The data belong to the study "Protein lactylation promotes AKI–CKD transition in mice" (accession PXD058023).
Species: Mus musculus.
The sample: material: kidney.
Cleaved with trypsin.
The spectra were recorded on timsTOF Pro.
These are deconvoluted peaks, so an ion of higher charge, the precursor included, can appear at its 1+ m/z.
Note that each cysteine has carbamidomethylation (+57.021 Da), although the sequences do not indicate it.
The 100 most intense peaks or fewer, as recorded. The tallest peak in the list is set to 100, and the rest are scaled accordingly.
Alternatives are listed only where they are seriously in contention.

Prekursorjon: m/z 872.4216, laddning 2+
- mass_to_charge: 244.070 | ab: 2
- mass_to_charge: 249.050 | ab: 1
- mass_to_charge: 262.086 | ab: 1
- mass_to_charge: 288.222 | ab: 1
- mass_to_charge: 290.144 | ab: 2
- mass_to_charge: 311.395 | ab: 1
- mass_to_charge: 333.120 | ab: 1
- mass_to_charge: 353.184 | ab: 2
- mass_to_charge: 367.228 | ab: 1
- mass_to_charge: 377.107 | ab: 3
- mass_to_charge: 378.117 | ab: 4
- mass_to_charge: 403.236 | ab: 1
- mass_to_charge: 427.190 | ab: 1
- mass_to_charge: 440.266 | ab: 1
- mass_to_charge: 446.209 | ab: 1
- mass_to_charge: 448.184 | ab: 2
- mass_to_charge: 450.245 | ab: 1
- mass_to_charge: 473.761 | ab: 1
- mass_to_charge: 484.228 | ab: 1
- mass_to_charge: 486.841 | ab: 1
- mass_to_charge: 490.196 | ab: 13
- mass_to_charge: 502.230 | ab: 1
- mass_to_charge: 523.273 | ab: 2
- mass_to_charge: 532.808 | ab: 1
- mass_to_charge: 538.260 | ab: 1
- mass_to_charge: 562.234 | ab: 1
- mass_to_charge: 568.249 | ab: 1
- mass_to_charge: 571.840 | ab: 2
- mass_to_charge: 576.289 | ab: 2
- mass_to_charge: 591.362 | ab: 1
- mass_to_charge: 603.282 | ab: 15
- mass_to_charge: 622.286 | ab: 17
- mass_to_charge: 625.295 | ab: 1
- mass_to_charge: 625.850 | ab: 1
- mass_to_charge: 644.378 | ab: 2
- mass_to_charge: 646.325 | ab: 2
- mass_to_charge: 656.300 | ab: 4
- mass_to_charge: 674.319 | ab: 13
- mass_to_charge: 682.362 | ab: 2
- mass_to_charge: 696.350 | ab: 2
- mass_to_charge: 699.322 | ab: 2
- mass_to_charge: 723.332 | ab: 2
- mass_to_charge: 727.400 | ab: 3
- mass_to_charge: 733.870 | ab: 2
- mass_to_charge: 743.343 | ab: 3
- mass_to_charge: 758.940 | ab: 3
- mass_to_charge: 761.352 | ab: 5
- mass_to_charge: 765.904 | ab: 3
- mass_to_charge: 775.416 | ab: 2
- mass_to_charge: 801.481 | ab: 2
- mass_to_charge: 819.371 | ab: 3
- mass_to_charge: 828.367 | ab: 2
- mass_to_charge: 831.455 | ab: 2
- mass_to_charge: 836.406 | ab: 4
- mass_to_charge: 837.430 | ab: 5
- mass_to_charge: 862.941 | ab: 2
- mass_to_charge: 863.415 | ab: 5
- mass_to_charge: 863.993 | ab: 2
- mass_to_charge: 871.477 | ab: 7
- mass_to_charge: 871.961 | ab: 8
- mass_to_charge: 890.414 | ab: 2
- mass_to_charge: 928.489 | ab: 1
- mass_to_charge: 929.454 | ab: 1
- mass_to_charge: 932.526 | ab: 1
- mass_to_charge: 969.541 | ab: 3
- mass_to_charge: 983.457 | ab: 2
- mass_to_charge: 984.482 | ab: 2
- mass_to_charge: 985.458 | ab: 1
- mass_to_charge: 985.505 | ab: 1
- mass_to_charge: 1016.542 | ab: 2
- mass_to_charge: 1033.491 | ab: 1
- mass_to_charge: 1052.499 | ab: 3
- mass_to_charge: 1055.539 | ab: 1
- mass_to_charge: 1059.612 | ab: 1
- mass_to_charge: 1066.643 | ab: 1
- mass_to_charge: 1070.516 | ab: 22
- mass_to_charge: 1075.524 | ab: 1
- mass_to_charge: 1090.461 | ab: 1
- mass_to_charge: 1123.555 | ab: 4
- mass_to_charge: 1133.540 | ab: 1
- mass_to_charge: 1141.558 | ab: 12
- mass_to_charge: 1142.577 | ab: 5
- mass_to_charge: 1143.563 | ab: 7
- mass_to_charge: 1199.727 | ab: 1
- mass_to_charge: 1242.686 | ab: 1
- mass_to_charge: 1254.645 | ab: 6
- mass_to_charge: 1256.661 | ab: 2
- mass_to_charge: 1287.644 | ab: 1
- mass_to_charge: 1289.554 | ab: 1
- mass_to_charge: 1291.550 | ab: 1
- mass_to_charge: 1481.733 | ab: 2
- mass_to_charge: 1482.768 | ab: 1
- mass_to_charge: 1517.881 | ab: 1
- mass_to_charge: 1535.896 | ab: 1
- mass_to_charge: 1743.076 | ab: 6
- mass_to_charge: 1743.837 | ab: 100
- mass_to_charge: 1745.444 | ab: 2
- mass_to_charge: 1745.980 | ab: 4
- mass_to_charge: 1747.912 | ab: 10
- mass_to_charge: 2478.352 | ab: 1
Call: TCDLLASFK[+86.0368]DSCLK
Est. probability: 0.90
Other candidates: n/a
Formula: C74H122N18O26S2
Precursor neutral mass: 1742.829 Da
Residues whose order the peaks leave open: T1-C2, D3-L4, F8-K9, D10-K14
Fragment assignments: 622.286 (y5); 1070.516 (y8); 1141.558 (y9); 1254.645 (y10); 262.086 (b2); 490.196 (b4); 603.282 (b5); 674.319 (b6); 761.352 (b7); 1052.499 (y8-H2O); 1123.555 (y9-H2O); 743.343 (b7-H2O); 890.414 (b8-H2O); 646.325 (a6); 863.415 (p-H2O++); 1743.837 (p); 502.230 (internal CDLL)